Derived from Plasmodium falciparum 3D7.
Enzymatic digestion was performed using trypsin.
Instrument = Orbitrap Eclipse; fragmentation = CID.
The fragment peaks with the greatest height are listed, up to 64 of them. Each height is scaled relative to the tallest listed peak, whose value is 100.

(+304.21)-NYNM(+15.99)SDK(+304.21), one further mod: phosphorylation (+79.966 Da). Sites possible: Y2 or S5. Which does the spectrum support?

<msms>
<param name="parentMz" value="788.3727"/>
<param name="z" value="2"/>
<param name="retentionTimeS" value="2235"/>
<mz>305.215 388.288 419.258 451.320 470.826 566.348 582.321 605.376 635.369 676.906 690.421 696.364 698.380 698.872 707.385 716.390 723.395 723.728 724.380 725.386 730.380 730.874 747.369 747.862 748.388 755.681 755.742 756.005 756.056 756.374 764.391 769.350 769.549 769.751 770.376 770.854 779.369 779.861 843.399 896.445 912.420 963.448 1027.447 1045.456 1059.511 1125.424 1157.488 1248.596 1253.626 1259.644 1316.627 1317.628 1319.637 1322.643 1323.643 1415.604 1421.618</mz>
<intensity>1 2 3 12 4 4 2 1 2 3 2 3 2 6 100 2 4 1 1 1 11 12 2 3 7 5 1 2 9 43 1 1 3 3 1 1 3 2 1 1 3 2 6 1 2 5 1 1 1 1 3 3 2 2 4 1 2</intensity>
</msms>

The signal assigned to b2 at 582.321, b3 at 696.364 and b4 at 843.399 is compatible with S5 and not with Y2. Site assignment: S5 ((+304.21)-NYNM(+15.99)S(+79.97)DK(+304.21)).

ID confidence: 99%
Ions assigned:
* 756.37 = precursor-CH4SO^2
* 451.32 = y1
* 1027.45 = b6-H3PO4
* 1125.42 = b6
* 566.35 = y2
* 912.42 = b5-H3PO4
* 779.37 = precursor-H2O^2
* 696.36 = b3
* 419.26 = b1
* 779.86 = precursor-NH3^2
* 582.32 = b2
* 635.37 = y3-H3PO4
* 1059.51 = y6-H3PO4
* 843.40 = b4
* 305.22 = intact tag
* 896.45 = y5-H3PO4
* 1157.49 = y6